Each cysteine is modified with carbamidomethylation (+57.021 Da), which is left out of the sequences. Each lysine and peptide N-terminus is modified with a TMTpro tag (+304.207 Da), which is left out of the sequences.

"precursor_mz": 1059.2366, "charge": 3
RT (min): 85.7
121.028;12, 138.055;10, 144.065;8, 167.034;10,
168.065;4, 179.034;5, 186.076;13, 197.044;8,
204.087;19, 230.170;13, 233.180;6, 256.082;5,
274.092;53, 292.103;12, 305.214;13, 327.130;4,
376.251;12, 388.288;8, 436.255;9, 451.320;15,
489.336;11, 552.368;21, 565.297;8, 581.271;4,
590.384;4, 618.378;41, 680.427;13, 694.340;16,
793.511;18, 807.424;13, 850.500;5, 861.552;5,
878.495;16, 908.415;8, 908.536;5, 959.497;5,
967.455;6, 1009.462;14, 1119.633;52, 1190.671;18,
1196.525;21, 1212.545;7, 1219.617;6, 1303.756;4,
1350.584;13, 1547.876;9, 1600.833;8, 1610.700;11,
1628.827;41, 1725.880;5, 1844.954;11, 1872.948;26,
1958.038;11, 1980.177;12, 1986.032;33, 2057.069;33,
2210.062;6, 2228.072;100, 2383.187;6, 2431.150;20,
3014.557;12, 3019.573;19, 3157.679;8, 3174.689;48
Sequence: MEEICGGDKPFLAPNDLQTK - 0.99
PTMs: only the fixed ones | Chemical formula: C121[13C]21H230N28[15N]6O42S2 | Mass error: +0.2 ppm | Explained intensity: 44% | Cleavages seen: 16 of 19 | Taxon: Rattus norvegicus | Residues whose order the peaks leave open: G6-D8, P14-N15
Marked peaks:
305.21  whole tag
327.13  int PND
436.26  b1
451.32  y1
552.37  y2
565.30  b2
680.43  y3
694.34  b3
793.51  y4
807.42  b4
908.54  y5
967.46  b5
1119.63  y7
1190.67  y8
1196.53  b8
1303.76  y9
1547.88  y11
1600.83  a9
1628.83  b9
1725.88  b10
1844.95  a11
1872.95  b11
1958.04  a12
1980.18  y12
1986.03  b12
2057.07  b13
2383.19  b16

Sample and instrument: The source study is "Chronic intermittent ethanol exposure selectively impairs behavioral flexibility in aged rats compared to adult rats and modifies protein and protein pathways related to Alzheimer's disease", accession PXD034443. Organism(s): Rattus norvegicus. The sample: material: hippocampus; time: young adult (8 weeks old at start); tmt mix: ethanol gavage and water gavage rats; fraction: 3. Digest: trypsin. The measurements were made on Q Exactive HF.